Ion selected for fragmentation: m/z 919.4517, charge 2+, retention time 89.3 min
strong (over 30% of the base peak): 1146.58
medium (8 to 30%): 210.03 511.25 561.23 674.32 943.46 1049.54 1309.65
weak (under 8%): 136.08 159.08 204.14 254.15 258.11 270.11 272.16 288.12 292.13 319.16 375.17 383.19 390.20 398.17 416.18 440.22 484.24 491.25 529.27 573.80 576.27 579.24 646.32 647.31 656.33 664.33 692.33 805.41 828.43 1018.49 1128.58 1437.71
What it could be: {"IGTEGAYPPFNTVTADGK": "near certain, 99%"}
Modifications: none; Molecular formula: C82H124N20O28; Calculated mass: 1836.8894 Da; Precursor mass error: -0.3 ppm; Backbone bonds with an ion: 10 of 17
Peak labels:
- 204.14: y2
- 319.16: y3
- 390.20: y4
- 491.25: y5
- 805.41: y8
- 1049.54: y10
- 1146.58: y11
- 573.80: y11++
- 1309.65: y12
- 1437.71: y14
- 272.16: b3
- 529.27: b6
- 692.33: b7
- 1128.58: y11-H2O
- 646.32: y12-H2O++
- 254.15: b3-H2O
- 383.19: b4-H2O
- 440.22: b5-H2O
- 511.25: b6-H2O
- 674.32: b7-H2O
- 664.33: a7
- 159.08: internal GT
- 258.11: internal EGA
- 270.11: internal GTE-H2O
- 288.12: internal GTE
- 292.13: internal GAY
- 136.08: immonium Y

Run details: Cleavage enzyme: trypsin. Source instrument: Q Exactive.